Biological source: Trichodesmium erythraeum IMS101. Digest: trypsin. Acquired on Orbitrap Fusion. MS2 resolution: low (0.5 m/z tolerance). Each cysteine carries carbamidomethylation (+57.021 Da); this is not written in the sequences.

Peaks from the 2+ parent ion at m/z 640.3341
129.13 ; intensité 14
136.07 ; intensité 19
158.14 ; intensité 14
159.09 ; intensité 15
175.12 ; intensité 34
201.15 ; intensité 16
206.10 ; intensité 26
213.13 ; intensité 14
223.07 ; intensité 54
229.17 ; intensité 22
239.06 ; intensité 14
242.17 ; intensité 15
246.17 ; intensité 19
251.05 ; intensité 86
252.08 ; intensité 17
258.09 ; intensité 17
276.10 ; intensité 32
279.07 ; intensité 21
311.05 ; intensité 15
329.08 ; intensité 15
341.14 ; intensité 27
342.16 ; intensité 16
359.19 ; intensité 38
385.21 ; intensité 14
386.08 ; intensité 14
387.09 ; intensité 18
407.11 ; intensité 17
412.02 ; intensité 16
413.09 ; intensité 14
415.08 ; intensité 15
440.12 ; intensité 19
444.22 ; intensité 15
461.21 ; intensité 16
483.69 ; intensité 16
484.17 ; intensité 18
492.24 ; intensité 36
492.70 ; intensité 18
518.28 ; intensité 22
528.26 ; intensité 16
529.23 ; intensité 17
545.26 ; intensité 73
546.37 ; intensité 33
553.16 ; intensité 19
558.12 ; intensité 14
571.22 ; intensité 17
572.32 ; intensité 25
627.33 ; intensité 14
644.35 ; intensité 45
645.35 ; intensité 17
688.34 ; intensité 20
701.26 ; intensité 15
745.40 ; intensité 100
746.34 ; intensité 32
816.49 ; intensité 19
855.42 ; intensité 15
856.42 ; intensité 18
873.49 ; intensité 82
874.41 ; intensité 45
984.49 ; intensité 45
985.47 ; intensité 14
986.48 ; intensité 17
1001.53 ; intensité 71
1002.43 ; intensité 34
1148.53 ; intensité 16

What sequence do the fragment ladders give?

The neutral mass is 1278.654 Da for the 2+ precursor at m/z 640.3341.

Stepping through the y ions from the C-terminus, beginning from water plus a proton (19.018):
y1 175.12: +156.10 = R
y2 246.17: +71.05 = A
y3 359.19: +113.02 = L/I
y4 545.26: +186.07 = W
y5 644.35: +99.09 = V
y6 745.40: +101.05 = T
y7 873.49: +128.09 = K/Q
y8 1001.53: +128.04 = K/Q
y9 1148.53: +147.00 = F
Last y ion to MH+: 131.13 = M

b ions: N-terminus first, starting mass one proton (1.007):
b2 279.07: +278.06 = perhaps D + Y, or F + M, or M + M(+15.99) (order unknown)
b3 407.11: +128.04 = K/Q

The peptide MFQQTVWIAR is the match, with a theoretical mass of 1278.654 Da. Telling L from I or K from Q takes more than these masses.

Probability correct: 99%
Peak assignments:
  745.40 y_6
  251.05 a_2
  873.49 y_7
  545.26 y_4
  1001.53 y_8
  644.35 y_5
  984.49 y_8-NH3
  874.41 y_7 M+1
  359.19 y_3
  1002.43 y_8 M+1
  175.12 y_1
  546.37 y_4 M+1
  746.34 y_6 M+1
  341.14 y_3-H2O
  279.07 b_2
  246.17 y_2
  856.42 y_7-NH3
  407.11 b_3
  645.35 y_5 M+1
  528.26 y_4-NH3
  1148.53 y_9
  855.42 y_7-H2O
  159.09 Imm-W
  627.33 y_5-NH3
  985.47 y_8-NH3 M+1